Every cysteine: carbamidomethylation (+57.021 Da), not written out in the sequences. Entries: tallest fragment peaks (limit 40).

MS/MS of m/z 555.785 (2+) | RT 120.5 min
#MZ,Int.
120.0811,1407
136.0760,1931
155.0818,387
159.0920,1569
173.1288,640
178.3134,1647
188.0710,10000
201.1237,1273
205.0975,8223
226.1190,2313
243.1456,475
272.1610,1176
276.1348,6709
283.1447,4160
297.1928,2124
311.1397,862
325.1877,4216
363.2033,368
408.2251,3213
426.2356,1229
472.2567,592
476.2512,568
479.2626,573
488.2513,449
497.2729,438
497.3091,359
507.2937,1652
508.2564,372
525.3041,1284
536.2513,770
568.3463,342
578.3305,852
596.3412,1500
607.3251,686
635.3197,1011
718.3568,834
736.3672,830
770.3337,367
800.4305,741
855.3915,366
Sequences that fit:
  FYPGAVTVAW	99%
Modified residues: none | Molecular formula: C56H75N11O13 | Monoisotopic mass: 1109.5546 Da
Annotated peaks: {"imm(F)": 120.0811, "imm(Y)": 136.0760, "internal PG": 155.0818, "imm(W)": 159.0920, "internal VT-28": 173.1288, "internal VT": 201.1237, "y1": 205.0975, "internal PGA": 226.1190, "internal AVT": 272.1610, "y2": 276.1348, "a2": 283.1447, "b2": 311.1397, "internal PGAV": 325.1877, "internal PGAVT": 426.2356, "y4": 476.2512, "a5": 508.2564, "internal PGAVTV": 525.3041, "b5": 536.2513, "a6": 607.3251, "b6": 635.3197, "b7-18": 718.3568, "b7": 736.3672, "y8": 800.4305}

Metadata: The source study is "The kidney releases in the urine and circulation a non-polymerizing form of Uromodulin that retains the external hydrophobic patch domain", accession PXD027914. The specimen is from Homo sapiens. Sample details: method: Orbitrap Fusion Lumos, chymotrypsin digest, EThcD. Enzymatic digestion was performed using chymotrypsin. Method used for fragmentation: HCD.